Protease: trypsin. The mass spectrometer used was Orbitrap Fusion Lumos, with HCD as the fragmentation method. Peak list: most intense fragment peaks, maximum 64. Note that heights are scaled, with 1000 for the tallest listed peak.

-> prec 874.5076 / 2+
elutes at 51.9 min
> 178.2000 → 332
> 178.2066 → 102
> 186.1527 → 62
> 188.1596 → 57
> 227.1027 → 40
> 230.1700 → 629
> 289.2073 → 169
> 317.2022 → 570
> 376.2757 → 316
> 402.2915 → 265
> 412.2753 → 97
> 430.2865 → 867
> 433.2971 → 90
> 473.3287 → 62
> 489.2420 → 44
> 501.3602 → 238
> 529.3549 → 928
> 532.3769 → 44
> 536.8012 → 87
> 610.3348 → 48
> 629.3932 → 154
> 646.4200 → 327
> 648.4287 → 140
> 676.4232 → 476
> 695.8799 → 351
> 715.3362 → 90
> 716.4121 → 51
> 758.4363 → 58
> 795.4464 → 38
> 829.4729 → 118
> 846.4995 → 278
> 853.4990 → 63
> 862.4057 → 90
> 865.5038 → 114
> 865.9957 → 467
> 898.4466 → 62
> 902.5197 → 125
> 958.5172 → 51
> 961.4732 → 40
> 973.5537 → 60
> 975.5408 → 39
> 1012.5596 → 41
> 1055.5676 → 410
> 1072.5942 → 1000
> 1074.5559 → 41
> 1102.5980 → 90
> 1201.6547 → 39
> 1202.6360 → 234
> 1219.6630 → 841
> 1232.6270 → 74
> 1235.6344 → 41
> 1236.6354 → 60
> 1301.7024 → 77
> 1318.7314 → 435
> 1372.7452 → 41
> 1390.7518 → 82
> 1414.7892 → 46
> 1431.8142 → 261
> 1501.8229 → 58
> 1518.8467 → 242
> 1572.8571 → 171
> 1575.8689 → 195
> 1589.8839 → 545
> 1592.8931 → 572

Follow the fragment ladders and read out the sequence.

Precursor m/z 874.5076, charge 2+, neutral mass 1747.001 Da.

y-ion ladder, read starting at the C-terminus, from H2O plus a proton (19.018):
y1 376.2757: +357.2579 = K(+229.16)
y2 532.3769: +156.1012 = R
y3 646.4200: +114.0431 = N
y5 846.4995: +200.0795 = a gap that fits A + E (order open)
y6 975.5408: +129.0413 = E
y7 1072.5942: +97.0534 = P
y8 1219.6630: +147.0688 = F
y9 1318.7314: +99.0684 = V
y10 1431.8142: +113.0828 = L/I
From: last y ion; to: whole peptide (MH+); difference: 316.19 = S with the terminal +229.16

b ladder as read from the N-terminus, with a proton (1.007) as the base:
b1 317.2022: +316.1949 = S with the terminal +229.16
b2 430.2865: +113.0843 = L/I
b3 529.3549: +99.0684 = V
b4 676.4232: +147.0683 = F
b6 902.5197: +226.0965 = a gap that fits E + P (order open)
b7 973.5537: +71.0340 = A
b8 1102.5980: +129.0443 = E
b10 1372.7452: +270.1472 = a gap that fits N + R (order open)
The gap from the last b ion to the whole peptide (MH+, less water) is 357.25, which corresponds to K(+229.16)

Peptide matched to the spectrum: (tmt)-SLVFPEAENRK(tmt), computed mass 1747.003 Da. The mass differences alone cannot distinguish L from I.

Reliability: 99%
Peak assignments:
376.2757: y1
532.3769: y2
646.4200: y3
846.4995: y5
975.5408: y6
1072.5942: y7
536.8012: y7 2+
1219.6630: y8
610.3348: y8 2+
1318.7314: y9
1431.8142: y10
716.4121: y10 2+
317.2022: b1
430.2865: b2
529.3549: b3
676.4232: b4
902.5197: b6
973.5537: b7
1102.5980: b8
1372.7452: b10
629.3932: y3-NH3
758.4363: y4-NH3
829.4729: y5-NH3
958.5172: y6-NH3
1055.5676: y7-NH3
1201.6547: y8-H2O
1202.6360: y8-NH3
1301.7024: y9-NH3
1414.7892: y10-NH3
412.2753: b2-H2O
289.2073: a1
402.2915: a2
501.3602: a3
648.4287: a4
865.5038: parent-H2O 2+
865.9957: parent-NH3 2+
227.1027: int PE
230.1700: intact tag